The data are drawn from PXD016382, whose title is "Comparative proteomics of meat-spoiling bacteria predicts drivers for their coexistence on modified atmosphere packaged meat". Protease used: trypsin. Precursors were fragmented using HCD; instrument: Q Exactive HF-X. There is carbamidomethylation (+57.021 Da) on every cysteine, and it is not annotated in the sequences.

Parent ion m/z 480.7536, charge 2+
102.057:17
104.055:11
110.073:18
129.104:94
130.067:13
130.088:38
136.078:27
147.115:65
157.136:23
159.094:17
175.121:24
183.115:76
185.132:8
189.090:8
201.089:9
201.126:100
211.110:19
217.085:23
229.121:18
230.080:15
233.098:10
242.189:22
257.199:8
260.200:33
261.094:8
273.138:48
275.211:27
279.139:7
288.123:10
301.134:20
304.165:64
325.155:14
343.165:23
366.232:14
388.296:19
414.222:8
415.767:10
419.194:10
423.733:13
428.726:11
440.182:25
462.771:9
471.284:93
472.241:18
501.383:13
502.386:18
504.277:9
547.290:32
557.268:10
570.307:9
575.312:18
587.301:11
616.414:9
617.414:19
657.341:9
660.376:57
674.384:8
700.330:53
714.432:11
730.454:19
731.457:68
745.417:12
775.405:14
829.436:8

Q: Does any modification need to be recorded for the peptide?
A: No, nothing to report.

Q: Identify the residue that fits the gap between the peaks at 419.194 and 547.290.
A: The match is lysine (K): gap 128.096, residue mass 128.095.

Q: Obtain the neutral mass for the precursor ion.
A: Applying (m/z − 1.00728) × 2 yields 959.493 Da.

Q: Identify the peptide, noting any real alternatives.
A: NWLKDER (99%)

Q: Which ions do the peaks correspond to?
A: 175.121 is y1 +R, 304.165 is y2 +E, 419.194 is y3 +D, 547.290 is y4 +K, 660.376 is y5 +L, 423.733 is y6^2+ +W, 301.134 is b2 +NW, 414.222 is b3 +L, 657.341 is b5 +KD, 829.436 is y6-NH3, 273.138 is a2, 472.241 is precursor-NH3^2+, 102.057 is immonium E, 159.094 is immonium W
Probably mixed in: TDAVALEDK (2+, m/z 481.25): 147.115 is y1, 217.085 is b2, 288.123 is b3, 504.277 is y4, 575.312 is y5, 674.384 is y6, 745.417 is y7